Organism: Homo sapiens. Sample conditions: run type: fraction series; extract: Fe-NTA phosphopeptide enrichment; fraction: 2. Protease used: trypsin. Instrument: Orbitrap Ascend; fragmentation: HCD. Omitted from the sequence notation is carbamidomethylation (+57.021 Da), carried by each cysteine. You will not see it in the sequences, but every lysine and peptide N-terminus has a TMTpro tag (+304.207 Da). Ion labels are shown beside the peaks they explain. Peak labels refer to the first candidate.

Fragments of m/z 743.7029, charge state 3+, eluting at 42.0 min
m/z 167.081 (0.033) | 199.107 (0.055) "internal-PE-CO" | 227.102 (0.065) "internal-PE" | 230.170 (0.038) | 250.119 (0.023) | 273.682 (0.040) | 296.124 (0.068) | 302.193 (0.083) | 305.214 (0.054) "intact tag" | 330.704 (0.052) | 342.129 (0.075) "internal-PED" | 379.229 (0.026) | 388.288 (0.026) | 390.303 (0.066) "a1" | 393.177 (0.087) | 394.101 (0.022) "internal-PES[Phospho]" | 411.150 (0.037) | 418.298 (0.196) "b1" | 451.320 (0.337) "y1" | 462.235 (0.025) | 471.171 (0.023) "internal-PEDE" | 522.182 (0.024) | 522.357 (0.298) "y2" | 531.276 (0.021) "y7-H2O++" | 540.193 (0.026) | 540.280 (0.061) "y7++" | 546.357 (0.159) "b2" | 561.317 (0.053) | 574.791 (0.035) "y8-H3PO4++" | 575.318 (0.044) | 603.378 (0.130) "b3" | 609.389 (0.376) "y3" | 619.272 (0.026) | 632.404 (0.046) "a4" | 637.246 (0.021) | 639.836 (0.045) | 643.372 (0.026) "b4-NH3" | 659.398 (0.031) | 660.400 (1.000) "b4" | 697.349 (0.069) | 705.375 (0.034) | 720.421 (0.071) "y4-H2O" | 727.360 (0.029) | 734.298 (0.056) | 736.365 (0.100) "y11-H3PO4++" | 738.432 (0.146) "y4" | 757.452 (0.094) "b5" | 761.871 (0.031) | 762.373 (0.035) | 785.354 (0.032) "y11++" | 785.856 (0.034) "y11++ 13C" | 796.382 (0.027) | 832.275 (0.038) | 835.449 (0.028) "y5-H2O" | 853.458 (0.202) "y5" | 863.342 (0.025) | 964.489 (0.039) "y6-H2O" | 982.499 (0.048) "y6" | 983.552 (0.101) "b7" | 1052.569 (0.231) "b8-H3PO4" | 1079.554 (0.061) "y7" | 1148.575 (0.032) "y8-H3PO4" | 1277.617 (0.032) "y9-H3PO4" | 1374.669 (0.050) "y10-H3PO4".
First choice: LQGGPPES[Phospho]PEDESAK (confidence 99%)
Calculated monoisotopic mass: 2228.0859 Da; Mass error: +0.4 ppm; Bonds covered: 13 of 14; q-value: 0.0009; Protein match: Leucine rich adaptor protein 1 (LURAP1, Q96LR2); Residues: 206-220; Stretches of unproven order: P6-E7